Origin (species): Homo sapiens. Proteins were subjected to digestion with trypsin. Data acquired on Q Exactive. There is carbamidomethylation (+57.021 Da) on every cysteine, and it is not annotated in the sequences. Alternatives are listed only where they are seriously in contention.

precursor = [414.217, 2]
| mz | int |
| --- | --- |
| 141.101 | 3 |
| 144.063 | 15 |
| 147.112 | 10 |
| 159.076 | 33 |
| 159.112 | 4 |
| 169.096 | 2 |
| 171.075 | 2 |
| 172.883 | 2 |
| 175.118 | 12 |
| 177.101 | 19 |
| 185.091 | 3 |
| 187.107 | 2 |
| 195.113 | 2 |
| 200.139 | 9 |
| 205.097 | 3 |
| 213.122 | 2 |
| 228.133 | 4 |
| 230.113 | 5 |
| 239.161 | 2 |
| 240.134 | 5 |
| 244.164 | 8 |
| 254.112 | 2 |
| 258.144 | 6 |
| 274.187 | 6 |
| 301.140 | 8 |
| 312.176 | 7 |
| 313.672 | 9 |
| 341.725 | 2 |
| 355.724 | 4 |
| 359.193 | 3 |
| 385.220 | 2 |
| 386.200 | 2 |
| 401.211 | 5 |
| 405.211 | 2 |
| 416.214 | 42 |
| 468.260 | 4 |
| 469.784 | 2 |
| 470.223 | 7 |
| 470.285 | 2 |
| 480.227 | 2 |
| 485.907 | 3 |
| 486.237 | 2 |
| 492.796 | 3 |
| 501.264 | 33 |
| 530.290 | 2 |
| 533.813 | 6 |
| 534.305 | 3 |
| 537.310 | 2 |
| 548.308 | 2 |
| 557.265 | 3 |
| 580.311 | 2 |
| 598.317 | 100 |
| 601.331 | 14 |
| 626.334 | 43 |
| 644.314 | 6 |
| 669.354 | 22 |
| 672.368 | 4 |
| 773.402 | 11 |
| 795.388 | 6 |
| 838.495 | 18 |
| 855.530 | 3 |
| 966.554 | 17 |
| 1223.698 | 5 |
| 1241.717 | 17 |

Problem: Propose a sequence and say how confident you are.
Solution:
#1 SAAPPQEK (prob. 95%)

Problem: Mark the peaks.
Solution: {"y1": 147.112, "b2": 159.076, "b3": 230.113, "internal AAP": 240.134, "y2-H2O": 258.144, "y3-H2O": 386.200, "prec-H2O^2+": 405.211, "y4": 501.264, "y5-H2O": 580.311, "y5": 598.317, "y6": 669.354}

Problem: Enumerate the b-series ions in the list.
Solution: b2 and b3.